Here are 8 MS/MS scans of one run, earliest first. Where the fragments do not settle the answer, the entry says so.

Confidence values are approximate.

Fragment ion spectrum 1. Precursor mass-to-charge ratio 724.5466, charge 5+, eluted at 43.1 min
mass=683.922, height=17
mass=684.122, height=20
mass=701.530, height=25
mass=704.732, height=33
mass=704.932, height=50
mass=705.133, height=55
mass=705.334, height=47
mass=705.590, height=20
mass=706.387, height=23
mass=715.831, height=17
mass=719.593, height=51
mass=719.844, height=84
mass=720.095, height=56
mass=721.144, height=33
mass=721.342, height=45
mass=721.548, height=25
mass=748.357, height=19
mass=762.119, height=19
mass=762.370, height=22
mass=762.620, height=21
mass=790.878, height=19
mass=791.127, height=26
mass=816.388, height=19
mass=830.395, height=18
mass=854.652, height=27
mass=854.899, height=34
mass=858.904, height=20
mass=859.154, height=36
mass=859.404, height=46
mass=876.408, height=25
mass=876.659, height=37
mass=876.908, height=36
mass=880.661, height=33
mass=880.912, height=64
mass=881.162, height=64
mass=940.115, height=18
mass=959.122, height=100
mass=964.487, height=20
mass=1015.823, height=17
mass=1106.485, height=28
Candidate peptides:
  VSNGTN[Deamidated]GIGNGSHPQQHSSTVQHQTVTDYARPNK picked at isotope +1 [very low]
  VSN[Deamidated]GTNGIGNGSHPQQHSSTVQHQTVTDYARPNK picked at isotope +1 [very low]
  VSNGTNGIGN[Deamidated]GSHPQQHSSTVQHQTVTDYARPNK picked at isotope +1 [very low]
What each peak is for the first candidate:
mass=683.922, height=17 n/a
mass=684.122, height=20 n/a
mass=701.530, height=25 n/a
mass=704.732, height=33 n/a
mass=704.932, height=50 n/a
mass=705.133, height=55 n/a
mass=705.334, height=47 n/a
mass=705.590, height=20 n/a
mass=706.387, height=23 n/a
mass=715.831, height=17 n/a
mass=719.593, height=51 n/a
mass=719.844, height=84 n/a
mass=720.095, height=56 n/a
mass=721.144, height=33 n/a
mass=721.342, height=45 n/a
mass=721.548, height=25 n/a
mass=748.357, height=19 n/a
mass=762.119, height=19 n/a
mass=762.370, height=22 n/a
mass=762.620, height=21 n/a
mass=790.878, height=19 n/a
mass=791.127, height=26 n/a
mass=816.388, height=19 n/a
mass=830.395, height=18 n/a
mass=854.652, height=27 n/a
mass=854.899, height=34 n/a
mass=858.904, height=20 n/a
mass=859.154, height=36 n/a
mass=859.404, height=46 n/a
mass=876.408, height=25 n/a
mass=876.659, height=37 n/a
mass=876.908, height=36 n/a
mass=880.661, height=33 n/a
mass=880.912, height=64 n/a
mass=881.162, height=64 n/a
mass=940.115, height=18 n/a
mass=959.122, height=100 n/a
mass=964.487, height=20 y8
mass=1015.823, height=17 n/a
mass=1106.485, height=28 n/a

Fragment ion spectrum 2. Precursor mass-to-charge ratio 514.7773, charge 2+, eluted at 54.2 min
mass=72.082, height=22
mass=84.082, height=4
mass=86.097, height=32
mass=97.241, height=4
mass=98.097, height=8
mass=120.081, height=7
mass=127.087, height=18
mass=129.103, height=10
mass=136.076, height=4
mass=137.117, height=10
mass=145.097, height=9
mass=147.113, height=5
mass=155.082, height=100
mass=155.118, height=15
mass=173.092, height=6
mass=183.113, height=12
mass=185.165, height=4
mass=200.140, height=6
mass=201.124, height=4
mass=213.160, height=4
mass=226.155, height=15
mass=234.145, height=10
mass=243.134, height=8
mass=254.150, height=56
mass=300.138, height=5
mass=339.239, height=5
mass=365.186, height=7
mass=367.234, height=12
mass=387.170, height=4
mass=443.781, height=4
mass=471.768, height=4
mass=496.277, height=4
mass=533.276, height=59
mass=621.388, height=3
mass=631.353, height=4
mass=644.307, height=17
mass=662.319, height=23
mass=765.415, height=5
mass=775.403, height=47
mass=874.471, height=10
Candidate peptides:
  [Delta:H(2)C(2)]-AGVLEPAMSK [fairly high]
Modifications: an acetaldehyde adduct on the N-terminus | Share of listed intensity explained: 82% | Backbone bonds with an ion: 7 of 9 | Protein: T-complex protein 1 subunit alpha (CCT1, P12613)
What each peak is:
mass=72.082, height=22 Imm-V
mass=84.082, height=4 Imm-K-17
mass=86.097, height=32 Imm-L/I
mass=97.241, height=4 n/a
mass=98.097, height=8 n/a
mass=120.081, height=7 n/a
mass=127.087, height=18 a2
mass=129.103, height=10 y1-18
mass=136.076, height=4 n/a
mass=137.117, height=10 n/a
mass=145.097, height=9 n/a
mass=147.113, height=5 y1
mass=155.082, height=100 b2
mass=155.118, height=15 n/a
mass=173.092, height=6 n/a
mass=183.113, height=12 n/a
mass=185.165, height=4 internal VL-28
mass=200.140, height=6 n/a
mass=201.124, height=4 n/a
mass=213.160, height=4 internal VL
mass=226.155, height=15 a3
mass=234.145, height=10 y2
mass=243.134, height=8 internal LE
mass=254.150, height=56 b3
mass=300.138, height=5 internal PAM
mass=339.239, height=5 a4
mass=365.186, height=7 y3
mass=367.234, height=12 b4
mass=387.170, height=4 internal PAMS
mass=443.781, height=4 n/a
mass=471.768, height=4 n/a
mass=496.277, height=4 b5
mass=533.276, height=59 y5
mass=621.388, height=3 n/a
mass=631.353, height=4 n/a
mass=644.307, height=17 y6-18
mass=662.319, height=23 y6
mass=765.415, height=5 n/a
mass=775.403, height=47 y7
mass=874.471, height=10 y8

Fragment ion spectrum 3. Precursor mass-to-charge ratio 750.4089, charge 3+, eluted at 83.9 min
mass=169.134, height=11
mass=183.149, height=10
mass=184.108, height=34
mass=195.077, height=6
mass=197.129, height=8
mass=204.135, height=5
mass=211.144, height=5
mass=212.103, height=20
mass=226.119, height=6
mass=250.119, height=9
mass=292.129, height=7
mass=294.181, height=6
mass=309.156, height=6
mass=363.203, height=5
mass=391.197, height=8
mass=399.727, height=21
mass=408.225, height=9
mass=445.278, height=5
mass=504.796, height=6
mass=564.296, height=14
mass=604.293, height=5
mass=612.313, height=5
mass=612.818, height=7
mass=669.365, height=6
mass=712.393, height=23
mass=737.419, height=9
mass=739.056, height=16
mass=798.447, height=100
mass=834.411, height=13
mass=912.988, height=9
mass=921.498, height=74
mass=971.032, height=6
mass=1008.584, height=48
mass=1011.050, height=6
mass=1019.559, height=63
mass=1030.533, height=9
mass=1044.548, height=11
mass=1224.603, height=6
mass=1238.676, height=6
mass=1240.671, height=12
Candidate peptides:
  NPPVPQLHQTQ[Deamidated]PIPQQLQGK [medium]
  NPPVPQLHQ[Deamidated]TQPIPQQLQGK [very low]
  NPPVPQ[Deamidated]LHQTQPIPQQLQGK [very low]
Same sequence; the site is what is uncertain.
Protein: Polyadenylate-binding protein (pAbp, P21187)
What each peak is for the first candidate:
mass=169.134, height=11 internal PV-28
mass=183.149, height=10 internal PI-28
mass=184.108, height=34 a2
mass=195.077, height=6 b2-17
mass=197.129, height=8 internal PV
mass=204.135, height=5 y2
mass=211.144, height=5 internal PI
mass=212.103, height=20 b2
mass=226.119, height=6 internal PQ
mass=250.119, height=9 n/a
mass=292.129, height=7 b3-17
mass=294.181, height=6 internal PPV
mass=309.156, height=6 b3
mass=363.203, height=5 n/a
mass=391.197, height=8 b4-17
mass=399.727, height=21 y7^2
mass=408.225, height=9 b4
mass=445.278, height=5 y4
mass=504.796, height=6 y9^2
mass=564.296, height=14 n/a
mass=604.293, height=5 n/a
mass=612.313, height=5 b11-18^2
mass=612.818, height=7 b11-18^2+i
mass=669.365, height=6 n/a
mass=712.393, height=23 y19^3
mass=737.419, height=9 n/a
mass=739.056, height=16 n/a
mass=798.447, height=100 y7
mass=834.411, height=13 n/a
mass=912.988, height=9 y16-17^2
mass=921.498, height=74 y16^2
mass=971.032, height=6 y17^2
mass=1008.584, height=48 y9
mass=1011.050, height=6 y18-17^2
mass=1019.559, height=63 y18^2
mass=1030.533, height=9 n/a
mass=1044.548, height=11 n/a
mass=1224.603, height=6 b11-17
mass=1238.676, height=6 y11
mass=1240.671, height=12 n/a

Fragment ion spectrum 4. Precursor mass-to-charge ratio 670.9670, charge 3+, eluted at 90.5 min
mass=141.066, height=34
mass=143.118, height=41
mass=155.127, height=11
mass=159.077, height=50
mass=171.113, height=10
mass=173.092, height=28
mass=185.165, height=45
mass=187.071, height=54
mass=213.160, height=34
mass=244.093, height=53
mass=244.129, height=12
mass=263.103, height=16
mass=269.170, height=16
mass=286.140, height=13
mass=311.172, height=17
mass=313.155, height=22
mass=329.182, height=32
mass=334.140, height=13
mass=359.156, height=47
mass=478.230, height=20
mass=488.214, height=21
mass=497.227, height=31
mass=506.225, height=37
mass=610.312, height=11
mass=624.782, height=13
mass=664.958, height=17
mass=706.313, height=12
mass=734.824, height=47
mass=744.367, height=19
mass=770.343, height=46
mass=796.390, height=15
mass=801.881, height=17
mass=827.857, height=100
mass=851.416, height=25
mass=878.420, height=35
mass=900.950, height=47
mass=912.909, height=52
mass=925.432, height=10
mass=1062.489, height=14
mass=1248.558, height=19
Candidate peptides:
  GEGIDAGYGEHEWIC[Nethylmaleimide]NK[Label:13C(6)15N(2)] [high]
Modifications: N-ethylmaleimide on C15 and a heavy SILAC label on K17 | Chemical formula: C81[13C]6H123N21[15N]2O30S | Share of listed intensity explained: 55% | Backbone bonds with an ion: 14 of 16
What each peak is:
mass=141.066, height=34 n/a
mass=143.118, height=41 internal GI-28
mass=155.127, height=11 y1
mass=159.077, height=50 a2
mass=171.113, height=10 internal GI
mass=173.092, height=28 n/a
mass=185.165, height=45 n/a
mass=187.071, height=54 b2
mass=213.160, height=34 n/a
mass=244.093, height=53 b3
mass=244.129, height=12 n/a
mass=263.103, height=16 n/a
mass=269.170, height=16 y2
mass=286.140, height=13 internal GID
mass=311.172, height=17 n/a
mass=313.155, height=22 n/a
mass=329.182, height=32 n/a
mass=334.140, height=13 n/a
mass=359.156, height=47 n/a
mass=478.230, height=20 n/a
mass=488.214, height=21 n/a
mass=497.227, height=31 y3
mass=506.225, height=37 n/a
mass=610.312, height=11 y4
mass=624.782, height=13 y9^2
mass=664.958, height=17 precursor-18^3
mass=706.313, height=12 y10^2
mass=734.824, height=47 y11^2
mass=744.367, height=19 n/a
mass=770.343, height=46 y12^2
mass=796.390, height=15 y5
mass=801.881, height=17 n/a
mass=827.857, height=100 y13^2
mass=851.416, height=25 n/a
mass=878.420, height=35 n/a
mass=900.950, height=47 n/a
mass=912.909, height=52 y15^2
mass=925.432, height=10 y6
mass=1062.489, height=14 y7
mass=1248.558, height=19 y9

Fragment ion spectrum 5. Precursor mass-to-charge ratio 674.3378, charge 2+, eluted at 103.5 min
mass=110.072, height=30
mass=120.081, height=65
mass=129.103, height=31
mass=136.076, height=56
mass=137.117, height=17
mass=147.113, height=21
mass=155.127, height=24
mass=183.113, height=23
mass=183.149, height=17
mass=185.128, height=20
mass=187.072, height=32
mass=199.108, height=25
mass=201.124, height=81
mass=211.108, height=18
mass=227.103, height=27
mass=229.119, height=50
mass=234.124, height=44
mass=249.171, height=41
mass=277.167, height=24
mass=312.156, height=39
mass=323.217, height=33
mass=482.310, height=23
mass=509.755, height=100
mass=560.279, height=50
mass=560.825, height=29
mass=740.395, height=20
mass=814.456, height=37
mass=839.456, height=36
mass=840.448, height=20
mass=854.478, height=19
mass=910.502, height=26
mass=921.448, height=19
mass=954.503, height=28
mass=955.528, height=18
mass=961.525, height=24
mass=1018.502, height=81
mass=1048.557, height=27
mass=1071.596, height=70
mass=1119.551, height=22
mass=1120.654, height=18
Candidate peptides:
  EVTPDLDM[Oxidation]YLK[Label:13C(6)15N(2)] [low]
What each peak is:
mass=110.072, height=30 n/a
mass=120.081, height=65 n/a
mass=129.103, height=31 n/a
mass=136.076, height=56 Imm-Y
mass=137.117, height=17 y1-18
mass=147.113, height=21 n/a
mass=155.127, height=24 y1
mass=183.113, height=23 n/a
mass=183.149, height=17 n/a
mass=185.128, height=20 n/a
mass=187.072, height=32 n/a
mass=199.108, height=25 n/a
mass=201.124, height=81 a2
mass=211.108, height=18 b2-18
mass=227.103, height=27 n/a
mass=229.119, height=50 b2
mass=234.124, height=44 n/a
mass=249.171, height=41 n/a
mass=277.167, height=24 n/a
mass=312.156, height=39 b3-18
mass=323.217, height=33 n/a
mass=482.310, height=23 n/a
mass=509.755, height=100 y8^2
mass=560.279, height=50 y9^2
mass=560.825, height=29 n/a
mass=740.395, height=20 n/a
mass=814.456, height=37 n/a
mass=839.456, height=36 n/a
mass=840.448, height=20 n/a
mass=854.478, height=19 n/a
mass=910.502, height=26 n/a
mass=921.448, height=19 y7
mass=954.503, height=28 y8-64
mass=955.528, height=18 n/a
mass=961.525, height=24 n/a
mass=1018.502, height=81 y8
mass=1048.557, height=27 n/a
mass=1071.596, height=70 n/a
mass=1119.551, height=22 y9
mass=1120.654, height=18 n/a

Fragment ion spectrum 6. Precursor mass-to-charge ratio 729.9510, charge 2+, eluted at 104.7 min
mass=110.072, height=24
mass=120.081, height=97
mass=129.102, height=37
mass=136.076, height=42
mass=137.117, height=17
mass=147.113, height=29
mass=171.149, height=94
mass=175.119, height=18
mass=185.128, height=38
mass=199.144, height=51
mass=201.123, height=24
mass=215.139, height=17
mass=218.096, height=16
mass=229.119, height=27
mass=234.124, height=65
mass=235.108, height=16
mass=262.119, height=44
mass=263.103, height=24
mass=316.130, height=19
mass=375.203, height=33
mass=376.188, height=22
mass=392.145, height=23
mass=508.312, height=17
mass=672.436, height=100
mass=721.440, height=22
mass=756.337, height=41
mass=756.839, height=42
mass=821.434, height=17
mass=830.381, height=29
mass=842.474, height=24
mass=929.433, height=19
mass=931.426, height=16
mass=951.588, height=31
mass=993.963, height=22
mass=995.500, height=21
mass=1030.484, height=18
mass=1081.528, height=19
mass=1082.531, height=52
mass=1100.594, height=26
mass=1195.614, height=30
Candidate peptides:
  DLLR[Label:13C(6)15N(4)]PTQLIITR[Label:13C(6)15N(4)] [low]
What each peak is:
mass=110.072, height=24 n/a
mass=120.081, height=97 n/a
mass=129.102, height=37 n/a
mass=136.076, height=42 n/a
mass=137.117, height=17 n/a
mass=147.113, height=29 n/a
mass=171.149, height=94 n/a
mass=175.119, height=18 n/a
mass=185.128, height=38 y1
mass=199.144, height=51 n/a
mass=201.123, height=24 a2
mass=215.139, height=17 n/a
mass=218.096, height=16 n/a
mass=229.119, height=27 b2
mass=234.124, height=65 n/a
mass=235.108, height=16 n/a
mass=262.119, height=44 n/a
mass=263.103, height=24 n/a
mass=316.130, height=19 n/a
mass=375.203, height=33 n/a
mass=376.188, height=22 n/a
mass=392.145, height=23 n/a
mass=508.312, height=17 b4
mass=672.436, height=100 y11^2
mass=721.440, height=22 precursor-17^2
mass=756.337, height=41 n/a
mass=756.839, height=42 n/a
mass=821.434, height=17 n/a
mass=830.381, height=29 n/a
mass=842.474, height=24 n/a
mass=929.433, height=19 n/a
mass=931.426, height=16 n/a
mass=951.588, height=31 y8
mass=993.963, height=22 n/a
mass=995.500, height=21 n/a
mass=1030.484, height=18 n/a
mass=1081.528, height=19 n/a
mass=1082.531, height=52 n/a
mass=1100.594, height=26 n/a
mass=1195.614, height=30 n/a

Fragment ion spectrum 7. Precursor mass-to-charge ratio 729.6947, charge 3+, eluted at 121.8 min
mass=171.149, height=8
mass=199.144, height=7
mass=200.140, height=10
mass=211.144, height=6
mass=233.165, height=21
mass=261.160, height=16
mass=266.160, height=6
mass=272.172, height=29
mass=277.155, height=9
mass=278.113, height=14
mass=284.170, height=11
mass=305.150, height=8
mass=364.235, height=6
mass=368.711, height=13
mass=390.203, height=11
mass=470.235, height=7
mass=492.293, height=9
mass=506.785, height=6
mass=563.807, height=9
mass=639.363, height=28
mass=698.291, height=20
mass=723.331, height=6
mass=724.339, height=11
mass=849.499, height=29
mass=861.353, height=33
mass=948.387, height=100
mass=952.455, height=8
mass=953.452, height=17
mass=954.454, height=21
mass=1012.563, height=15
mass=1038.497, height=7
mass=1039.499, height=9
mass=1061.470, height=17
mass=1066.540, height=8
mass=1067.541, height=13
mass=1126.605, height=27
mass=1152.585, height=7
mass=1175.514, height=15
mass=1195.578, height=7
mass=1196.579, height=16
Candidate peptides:
  ILHQFPLYNISYC[Nethylmaleimide]ADEK[Label:13C(6)15N(2)] [high]
Modifications: N-ethylmaleimide on C13 and a heavy SILAC label on K17 | Chemical formula: C95[13C]6H147N21[15N]2O29S | Share of listed intensity explained: 63% | Backbone bonds with an ion: 12 of 16 | Protein: PTB domain-containing adapter protein ced-6 (ced-6, Q7JUY7)
What each peak is:
mass=171.149, height=8 n/a
mass=199.144, height=7 n/a
mass=200.140, height=10 n/a
mass=211.144, height=6 internal PL
mass=233.165, height=21 n/a
mass=261.160, height=16 n/a
mass=266.160, height=6 y2-18
mass=272.172, height=29 n/a
mass=277.155, height=9 internal LY
mass=278.113, height=14 internal YN
mass=284.170, height=11 y2
mass=305.150, height=8 n/a
mass=364.235, height=6 b3
mass=368.711, height=13 b6^2
mass=390.203, height=11 n/a
mass=470.235, height=7 y4
mass=492.293, height=9 b4
mass=506.785, height=6 b8^2
mass=563.807, height=9 b9^2
mass=639.363, height=28 b5
mass=698.291, height=20 y5
mass=723.331, height=6 n/a
mass=724.339, height=11 n/a
mass=849.499, height=29 b7
mass=861.353, height=33 y6
mass=948.387, height=100 y7
mass=952.455, height=8 b15^2
mass=953.452, height=17 n/a
mass=954.454, height=21 n/a
mass=1012.563, height=15 b8
mass=1038.497, height=7 n/a
mass=1039.499, height=9 n/a
mass=1061.470, height=17 y8
mass=1066.540, height=8 n/a
mass=1067.541, height=13 n/a
mass=1126.605, height=27 b9
mass=1152.585, height=7 n/a
mass=1175.514, height=15 y9
mass=1195.578, height=7 n/a
mass=1196.579, height=16 n/a

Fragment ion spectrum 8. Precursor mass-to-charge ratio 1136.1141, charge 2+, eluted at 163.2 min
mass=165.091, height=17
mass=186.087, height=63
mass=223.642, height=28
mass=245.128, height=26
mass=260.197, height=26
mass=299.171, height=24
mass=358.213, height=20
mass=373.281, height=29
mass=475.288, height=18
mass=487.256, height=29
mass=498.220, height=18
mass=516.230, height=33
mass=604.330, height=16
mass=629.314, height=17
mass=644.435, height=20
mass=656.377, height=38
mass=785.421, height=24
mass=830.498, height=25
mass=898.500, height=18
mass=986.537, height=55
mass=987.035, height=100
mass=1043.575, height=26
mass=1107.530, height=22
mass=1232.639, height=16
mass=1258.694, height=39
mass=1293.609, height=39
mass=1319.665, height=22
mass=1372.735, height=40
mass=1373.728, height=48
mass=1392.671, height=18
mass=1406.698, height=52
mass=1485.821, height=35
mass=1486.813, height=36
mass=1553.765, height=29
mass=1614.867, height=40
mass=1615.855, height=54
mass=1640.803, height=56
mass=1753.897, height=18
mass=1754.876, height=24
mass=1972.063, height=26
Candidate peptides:
  GQLPFIELN[Deamidated]GEEIADSAIIIK [fairly high]
  GQLPFIELNGEEIADSAIIIK picked at isotope +1 [very low]
Deamidation and a 13C precursor both add about 1 Da.
Modifications: deamidation on N9 | Chemical formula: C103H167N23O34 | Share of listed intensity explained: 50% | Backbone bonds with an ion: 10 of 20
What each peak is for the first candidate:
mass=165.091, height=17 n/a
mass=186.087, height=63 b2
mass=223.642, height=28 n/a
mass=245.128, height=26 internal PF
mass=260.197, height=26 y2
mass=299.171, height=24 b3
mass=358.213, height=20 internal LPF
mass=373.281, height=29 y3
mass=475.288, height=18 n/a
mass=487.256, height=29 internal PFIE
mass=498.220, height=18 n/a
mass=516.230, height=33 n/a
mass=604.330, height=16 n/a
mass=629.314, height=17 n/a
mass=644.435, height=20 y6
mass=656.377, height=38 b6
mass=785.421, height=24 b7
mass=830.498, height=25 y8
mass=898.500, height=18 b8
mass=986.537, height=55 n/a
mass=987.035, height=100 y18^2
mass=1043.575, height=26 y19^2
mass=1107.530, height=22 n/a
mass=1232.639, height=16 n/a
mass=1258.694, height=39 y12
mass=1293.609, height=39 n/a
mass=1319.665, height=22 n/a
mass=1372.735, height=40 n/a
mass=1373.728, height=48 y13
mass=1392.671, height=18 n/a
mass=1406.698, height=52 n/a
mass=1485.821, height=35 n/a
mass=1486.813, height=36 y14
mass=1553.765, height=29 n/a
mass=1614.867, height=40 n/a
mass=1615.855, height=54 y15
mass=1640.803, height=56 n/a
mass=1753.897, height=18 n/a
mass=1754.876, height=24 n/a
mass=1972.063, height=26 n/a

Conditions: Derived from Drosophila melanogaster. Recorded for this sample: strain: S2R+; material: cells; silac mix: Hakai knockdown (heavy) vs lacZ control knockdown (light), forward. Digestion of the proteins employed trypsin. Note that the data were acquired on Q Exactive Plus with HCD fragmentation.